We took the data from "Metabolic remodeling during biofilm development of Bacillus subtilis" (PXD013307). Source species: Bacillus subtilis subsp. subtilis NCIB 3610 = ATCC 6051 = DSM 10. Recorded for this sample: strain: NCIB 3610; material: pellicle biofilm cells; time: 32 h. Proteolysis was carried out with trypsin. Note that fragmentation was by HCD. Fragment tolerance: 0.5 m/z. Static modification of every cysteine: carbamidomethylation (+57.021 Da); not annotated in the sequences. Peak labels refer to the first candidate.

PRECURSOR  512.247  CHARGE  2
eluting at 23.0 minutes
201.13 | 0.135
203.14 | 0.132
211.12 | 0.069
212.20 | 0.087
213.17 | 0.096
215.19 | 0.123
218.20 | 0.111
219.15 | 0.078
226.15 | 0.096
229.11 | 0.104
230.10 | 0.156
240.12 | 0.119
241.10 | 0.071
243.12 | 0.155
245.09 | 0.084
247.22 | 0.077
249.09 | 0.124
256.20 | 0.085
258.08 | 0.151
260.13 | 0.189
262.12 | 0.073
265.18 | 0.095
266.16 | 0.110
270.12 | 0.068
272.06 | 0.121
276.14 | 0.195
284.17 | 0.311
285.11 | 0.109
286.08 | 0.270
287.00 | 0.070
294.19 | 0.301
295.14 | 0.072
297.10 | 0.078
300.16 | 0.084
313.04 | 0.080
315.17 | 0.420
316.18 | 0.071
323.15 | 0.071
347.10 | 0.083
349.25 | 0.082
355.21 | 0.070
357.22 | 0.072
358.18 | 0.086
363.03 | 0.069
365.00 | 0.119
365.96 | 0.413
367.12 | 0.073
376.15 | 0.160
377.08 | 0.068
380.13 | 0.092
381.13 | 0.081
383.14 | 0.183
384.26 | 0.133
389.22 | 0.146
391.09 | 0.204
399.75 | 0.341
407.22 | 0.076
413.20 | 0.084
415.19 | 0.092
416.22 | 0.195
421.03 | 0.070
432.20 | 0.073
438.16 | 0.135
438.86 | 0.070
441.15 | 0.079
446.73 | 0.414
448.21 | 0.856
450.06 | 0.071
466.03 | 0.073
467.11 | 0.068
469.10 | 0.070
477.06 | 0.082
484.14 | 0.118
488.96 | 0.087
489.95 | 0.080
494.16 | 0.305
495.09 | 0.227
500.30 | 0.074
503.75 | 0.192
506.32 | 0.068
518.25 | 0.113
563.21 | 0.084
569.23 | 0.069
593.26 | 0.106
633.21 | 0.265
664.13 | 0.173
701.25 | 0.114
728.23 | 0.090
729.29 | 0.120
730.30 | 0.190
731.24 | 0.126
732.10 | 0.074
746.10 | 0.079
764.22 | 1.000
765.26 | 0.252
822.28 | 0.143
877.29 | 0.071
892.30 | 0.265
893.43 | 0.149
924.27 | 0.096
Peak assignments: y2 = 276.14, y3 = 389.22, y4 = 518.25, y5 = 633.21, y6 = 764.22, y7 = 892.30, y7²⁺ = 446.73, b2 = 260.13, b3 = 391.09, b4 = 506.32, b7 = 877.29, y2-H2O = 258.08, y4-H2O = 500.30, b2-NH3 = 243.12, b6-H2O = 730.30, a3 = 363.03, y6 iso1 = 765.26, y7 iso1 = 893.43
Shortlist:
1) MKMDELEK - high
Modifications: none
Elemental formula: C42H74N10O15S2
Theoretical neutral mass: 1022.4777 Da
Explained intensity: 27%
Source protein: Uncharacterized protein YusF (yusF, O32172)
Taxon: Bacillus subtilis
Order not fixed by the main ion series: none